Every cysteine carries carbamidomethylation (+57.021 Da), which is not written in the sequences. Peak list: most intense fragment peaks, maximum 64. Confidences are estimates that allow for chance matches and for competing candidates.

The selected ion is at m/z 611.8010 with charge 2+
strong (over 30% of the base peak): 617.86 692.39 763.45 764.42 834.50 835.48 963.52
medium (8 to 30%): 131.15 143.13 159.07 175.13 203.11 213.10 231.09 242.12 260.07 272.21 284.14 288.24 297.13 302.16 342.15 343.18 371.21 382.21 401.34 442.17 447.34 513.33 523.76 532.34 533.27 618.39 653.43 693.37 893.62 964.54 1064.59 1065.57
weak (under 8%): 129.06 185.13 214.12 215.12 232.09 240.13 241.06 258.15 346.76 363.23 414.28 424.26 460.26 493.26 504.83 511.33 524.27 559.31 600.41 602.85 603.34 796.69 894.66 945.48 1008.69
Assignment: SATEAACMILR
Match probability: 0.99
PTMs: only the fixed ones; Elemental formula: C49H87N15O17S2; Error: +2.3 ppm; Cleavages seen: 9 of 10; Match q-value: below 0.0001; Organism: Nitrosopumilus maritimus; Neutral mass: 1221.587 Da; Order not shown by the fragments: S1-A2
Peaks accounted for:
175.13  y1
288.24  y2
401.34  y3
532.34  y4
692.39  y5
346.76  y5²⁺
763.45  y6
382.21  y6²⁺
834.50  y7
963.52  y8
1064.59  y9
159.07  b2
260.07  b3
460.26  b5
945.48  y8-H2O
559.31  y10-H2O²⁺
242.12  b3-H2O
371.21  b4-H2O
442.17  b5-H2O
513.33  b6-H2O
131.15  a2
602.85  prec-H2O²⁺
693.37  y5 M+1
764.42  y6 M+1
835.48  y7 M+1
964.54  y8 M+1
1065.57  y9 M+1

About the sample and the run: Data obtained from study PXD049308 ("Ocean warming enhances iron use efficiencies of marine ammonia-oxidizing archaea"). Species: Nitrosopumilus maritimus SCM1. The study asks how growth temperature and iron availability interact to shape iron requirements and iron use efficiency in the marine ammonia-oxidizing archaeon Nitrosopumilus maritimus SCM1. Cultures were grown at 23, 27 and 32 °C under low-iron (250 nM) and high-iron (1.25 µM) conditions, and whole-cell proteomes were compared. Sample conditions: strain: SCM1; material: whole cells; medium: trace metal clean medium with 1 mM ammonia. The proteins had been digested by trypsin. These spectra were measured on Orbitrap Fusion. Fragment masses are of low resolution, good to about 0.5 m/z.